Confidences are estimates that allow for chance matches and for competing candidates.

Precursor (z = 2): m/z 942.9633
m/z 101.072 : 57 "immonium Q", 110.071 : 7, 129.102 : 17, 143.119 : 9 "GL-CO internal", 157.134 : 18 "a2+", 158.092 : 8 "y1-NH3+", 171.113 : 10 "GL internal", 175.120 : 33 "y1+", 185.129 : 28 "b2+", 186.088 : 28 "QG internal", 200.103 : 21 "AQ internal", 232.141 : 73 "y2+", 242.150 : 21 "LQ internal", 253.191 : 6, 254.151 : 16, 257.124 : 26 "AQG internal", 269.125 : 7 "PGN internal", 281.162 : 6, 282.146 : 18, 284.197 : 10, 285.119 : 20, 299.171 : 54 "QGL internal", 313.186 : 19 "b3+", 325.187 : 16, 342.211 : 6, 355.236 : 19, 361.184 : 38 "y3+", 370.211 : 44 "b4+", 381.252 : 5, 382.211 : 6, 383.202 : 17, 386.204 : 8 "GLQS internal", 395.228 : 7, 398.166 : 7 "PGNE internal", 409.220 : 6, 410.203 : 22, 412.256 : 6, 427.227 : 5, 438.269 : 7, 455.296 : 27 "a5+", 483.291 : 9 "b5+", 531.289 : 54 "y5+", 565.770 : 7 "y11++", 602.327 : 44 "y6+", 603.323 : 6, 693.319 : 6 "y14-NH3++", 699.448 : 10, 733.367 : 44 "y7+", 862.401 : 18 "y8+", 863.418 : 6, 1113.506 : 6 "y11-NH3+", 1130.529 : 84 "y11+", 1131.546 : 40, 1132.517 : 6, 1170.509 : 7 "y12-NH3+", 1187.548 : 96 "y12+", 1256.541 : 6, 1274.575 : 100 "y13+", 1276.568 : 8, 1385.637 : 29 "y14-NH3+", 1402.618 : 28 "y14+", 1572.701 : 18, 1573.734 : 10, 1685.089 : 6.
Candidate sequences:
#1 LAQGLQSGPGNEMAGIEGR 0.99
Modifications: none
Chemical formula: C77H129N25O28S
Precursor mass error: -2.1 ppm
Explained intensity: 76%
From protein: DUF1688-domain-containing protein (NCU01240, V5IMX0)
Residues whose order the peaks leave open: L1-A2, P9-N11, G15-I16

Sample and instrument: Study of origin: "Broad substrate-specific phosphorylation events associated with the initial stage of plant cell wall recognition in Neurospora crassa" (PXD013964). Sampled organism(s): Neurospora crassa. Recorded for this sample: strain: FGSC 2489; genotype: wild type; medium: Vogel's salts, pre-grown on 2% sucrose; treatment: D-galacturonic acid + L-rhamnose; dose: 1 mM each; time: 2 minute. The proteins were cleaved with trypsin. Instrument | Q Exactive.